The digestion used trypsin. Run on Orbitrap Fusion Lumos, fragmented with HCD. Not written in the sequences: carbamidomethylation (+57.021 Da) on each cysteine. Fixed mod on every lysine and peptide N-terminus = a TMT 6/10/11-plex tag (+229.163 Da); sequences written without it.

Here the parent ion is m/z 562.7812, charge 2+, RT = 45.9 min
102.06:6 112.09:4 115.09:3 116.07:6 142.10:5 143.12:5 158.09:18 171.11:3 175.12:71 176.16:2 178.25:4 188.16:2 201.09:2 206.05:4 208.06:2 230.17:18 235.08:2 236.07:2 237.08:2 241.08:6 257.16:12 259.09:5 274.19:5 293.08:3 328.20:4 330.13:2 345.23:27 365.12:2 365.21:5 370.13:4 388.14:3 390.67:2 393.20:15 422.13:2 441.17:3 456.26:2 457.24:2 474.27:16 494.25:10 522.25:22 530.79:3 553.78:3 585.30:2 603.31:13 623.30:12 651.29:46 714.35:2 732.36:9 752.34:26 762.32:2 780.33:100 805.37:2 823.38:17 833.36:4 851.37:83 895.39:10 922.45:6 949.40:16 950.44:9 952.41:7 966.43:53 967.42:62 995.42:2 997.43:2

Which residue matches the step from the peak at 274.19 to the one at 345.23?
Spacing 71.04 -> alanine (A), residue mass 71.04.

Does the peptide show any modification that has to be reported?
Yes, modified as follows: dioxidation on M1.

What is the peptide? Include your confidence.
M[Dioxidation]EEEAVR
Confidence: 90%

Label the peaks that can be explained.
imm(E) 102.06; imm(R-NH3) 112.09; int. AV-CO 143.12; y1-NH3+ 158.09; int. AV 171.11; y1+ 175.12; int. EA 201.09; whole tag 230.17; int. EE-H2O 241.08; y2-NH3+ 257.16; int. EE 259.09; y2+ 274.19; y3-NH3+ 328.20; int. EEA 330.13; y3+ 345.23; a1+ 365.21; int. EEE-H2O 370.13; int. EEE 388.14; b1+ 393.20; y4-H2O+ 456.26; y4-NH3+ 457.24; y4+ 474.27; a2+ 494.25; b2+ 522.25; precursor-H2O++ 553.78; y5-H2O+ 585.30; y5+ 603.31; a3+ 623.30; b3+ 651.29; y6-H2O+ 714.35; y6+ 732.36; a4+ 752.34; b4-H2O+ 762.32; b4+ 780.33; a5+ 823.38; b5-H2O+ 833.36; b5+ 851.37; a6+ 922.45; b6+ 950.44

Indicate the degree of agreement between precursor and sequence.
Using the theoretical m/z of 562.7764, one obtains an error of +8.5 ppm.

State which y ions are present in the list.
y1, y2, y3, y4, y5 and y6.

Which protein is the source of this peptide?
Cysteine desulfurase IscS (iscS, B8FQR1), residues 257 to 263.

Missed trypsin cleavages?
Count: 0.